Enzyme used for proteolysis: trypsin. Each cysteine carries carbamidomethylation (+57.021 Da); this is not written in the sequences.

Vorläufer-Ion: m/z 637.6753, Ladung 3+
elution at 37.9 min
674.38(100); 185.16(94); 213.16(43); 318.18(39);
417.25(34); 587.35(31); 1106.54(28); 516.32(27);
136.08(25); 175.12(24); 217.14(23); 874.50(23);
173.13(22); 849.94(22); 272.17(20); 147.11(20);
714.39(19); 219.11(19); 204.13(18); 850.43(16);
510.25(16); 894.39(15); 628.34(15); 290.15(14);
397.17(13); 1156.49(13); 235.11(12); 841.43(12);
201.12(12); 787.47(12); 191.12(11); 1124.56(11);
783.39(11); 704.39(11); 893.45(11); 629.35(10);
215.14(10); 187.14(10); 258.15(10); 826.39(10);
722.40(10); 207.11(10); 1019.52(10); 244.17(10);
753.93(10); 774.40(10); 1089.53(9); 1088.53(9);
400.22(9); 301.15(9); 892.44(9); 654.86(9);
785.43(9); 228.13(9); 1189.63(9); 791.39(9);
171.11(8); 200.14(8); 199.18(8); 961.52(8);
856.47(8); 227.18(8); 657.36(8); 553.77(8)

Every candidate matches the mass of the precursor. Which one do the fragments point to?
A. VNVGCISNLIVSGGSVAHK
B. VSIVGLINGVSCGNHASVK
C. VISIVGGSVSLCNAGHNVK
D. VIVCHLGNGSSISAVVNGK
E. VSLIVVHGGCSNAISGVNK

D, i.e. VIVCHLGNGSSISAVVNGK. In terms of matched b and y ions, the counts are 1 for A, 1 for B, 3 for C, 15 for D and 5 for E.

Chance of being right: 99%
Labelled peaks:
674.38	y(7)
185.16	a(2)
213.16	b(2)
318.18	y(3)
417.25	y(4)
587.35	y(6)
1106.54	b(11)-H2O
516.32	y(5)
874.50	y(9)
173.13	int. SI-CO
849.94	y(17) 2+
147.11	y(1)
204.13	y(2)
510.25	b(10)-H2O 2+
397.17	int. VCH
201.12	int. SI
787.47	y(8)
1124.56	b(11)
704.39	b(6)-H2O
258.15	int. SAV
722.40	b(6)
1019.52	b(10)-H2O
400.22	y(4)-NH3
301.15	y(3)-NH3
1189.63	y(13)
791.39	y(16)-H2O 2+
171.11	int. LG
961.52	y(10)
657.36	y(7)-NH3
553.77	b(11)-H2O 2+